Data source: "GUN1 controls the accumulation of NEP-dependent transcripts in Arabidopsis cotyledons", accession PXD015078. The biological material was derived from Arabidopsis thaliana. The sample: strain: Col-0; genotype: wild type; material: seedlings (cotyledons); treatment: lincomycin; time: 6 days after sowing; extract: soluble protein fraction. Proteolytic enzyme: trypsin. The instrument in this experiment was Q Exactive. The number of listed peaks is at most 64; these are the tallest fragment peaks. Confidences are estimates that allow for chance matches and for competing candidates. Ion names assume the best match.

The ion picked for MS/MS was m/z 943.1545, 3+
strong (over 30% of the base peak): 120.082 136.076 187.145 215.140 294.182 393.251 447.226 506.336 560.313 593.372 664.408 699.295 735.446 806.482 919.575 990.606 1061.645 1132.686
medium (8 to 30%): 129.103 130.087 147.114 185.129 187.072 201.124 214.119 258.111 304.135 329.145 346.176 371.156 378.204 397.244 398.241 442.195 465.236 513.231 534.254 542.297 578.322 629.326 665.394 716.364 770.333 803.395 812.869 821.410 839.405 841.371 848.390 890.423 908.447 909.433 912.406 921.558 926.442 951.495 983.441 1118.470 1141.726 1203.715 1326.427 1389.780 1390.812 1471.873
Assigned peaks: 147.11 is y1 +K | 294.18 is y2 +F | 393.25 is y3 +V | 506.34 is y4 +L | 593.37 is y5 +S | 664.41 is y6 +A | 735.45 is y7 +A | 806.48 is y8 +A | 919.58 is y9 +L | 990.61 is y10 +A | 1061.65 is y11 +A | 1132.69 is y12 +A | 1203.72 is y13 +A | 1389.78 is y15 +GE | 951.50 is y21++ | 215.14 is b2 +TL | 378.20 is b3 +Y | 465.24 is b4 +S | 578.32 is b5 +I | 839.41 is b8 +SSS | 926.44 is b9 +S | 129.10 is y1-H2O | 130.09 is y1-NH3 | 447.23 is b4-H2O | 560.31 is b5-H2O | 821.41 is b8-H2O | 908.45 is b9-H2O | 187.15 is a2 | 185.13 is int(AL) | 187.07 is int(GE) | 201.12 is int(SI) | 214.12 is int(AAA) | 258.11 is int(AGE) | 329.15 is int(SSPG) | 371.16 is int(PGSE) | 442.20 is int(PGSEA) | 513.23 is int(PGSEAA) | 120.08 is F immonium | 136.08 is Y immonium
Likeliest peptide: TLYSISSSSPGSEAAGEAAAALAAASLVFK
Est. probability: 0.99
Formula: C124H199N31O44; Precursor mass error: +4.6 ppm; Matched intensity: 77%; Backbone bonds with an ion: 20 of 29; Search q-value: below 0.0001